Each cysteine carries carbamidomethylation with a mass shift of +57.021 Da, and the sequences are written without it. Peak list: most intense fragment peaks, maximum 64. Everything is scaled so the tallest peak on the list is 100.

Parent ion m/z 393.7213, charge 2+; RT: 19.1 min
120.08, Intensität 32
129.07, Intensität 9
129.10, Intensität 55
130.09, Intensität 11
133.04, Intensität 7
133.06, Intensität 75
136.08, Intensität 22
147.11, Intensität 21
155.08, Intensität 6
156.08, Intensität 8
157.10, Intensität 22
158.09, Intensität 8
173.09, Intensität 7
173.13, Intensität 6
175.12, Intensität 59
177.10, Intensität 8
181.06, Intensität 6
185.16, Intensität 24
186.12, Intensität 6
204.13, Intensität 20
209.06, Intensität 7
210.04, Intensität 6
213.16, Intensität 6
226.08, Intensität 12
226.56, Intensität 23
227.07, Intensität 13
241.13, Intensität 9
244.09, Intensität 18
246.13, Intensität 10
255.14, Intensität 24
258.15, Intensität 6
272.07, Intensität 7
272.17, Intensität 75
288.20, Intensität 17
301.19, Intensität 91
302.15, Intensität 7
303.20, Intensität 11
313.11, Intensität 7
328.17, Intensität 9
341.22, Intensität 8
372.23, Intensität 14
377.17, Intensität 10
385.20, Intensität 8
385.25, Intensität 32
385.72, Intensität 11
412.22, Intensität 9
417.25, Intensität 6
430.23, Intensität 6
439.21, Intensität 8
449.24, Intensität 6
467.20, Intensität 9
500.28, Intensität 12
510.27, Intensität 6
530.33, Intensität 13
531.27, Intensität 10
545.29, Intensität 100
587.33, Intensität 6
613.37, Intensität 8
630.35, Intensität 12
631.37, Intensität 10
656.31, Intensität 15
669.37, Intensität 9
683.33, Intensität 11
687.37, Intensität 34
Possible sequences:
#1 VGSLEPGK (uncertain)
#2 VGSIEPGK (uncertain)
The sequence fits with Ile and with Leu.
Neutral mass: 785.428 Da
Labelled peaks (top candidate):
a2	129.10
y1-NH3	130.09
y1	147.11
b2	157.10
y2-H2O	186.12
y2	204.13
y3	301.19
parent-NH3++	385.20
y4-H2O	412.22
y4	430.23
y6	630.35
y7-H2O	669.37
y7	687.37

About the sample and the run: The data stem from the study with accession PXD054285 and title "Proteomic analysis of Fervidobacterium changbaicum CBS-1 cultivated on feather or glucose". Organism of origin: Fervidobacterium changbaicum. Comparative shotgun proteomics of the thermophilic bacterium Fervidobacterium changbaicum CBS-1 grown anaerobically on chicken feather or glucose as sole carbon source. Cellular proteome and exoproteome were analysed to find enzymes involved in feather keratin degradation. Conditions of this sample: strain: CBS-1; genome: CP026721. Proteins were proteolysed with trypsin. Data were collected on Orbitrap Exploris 480.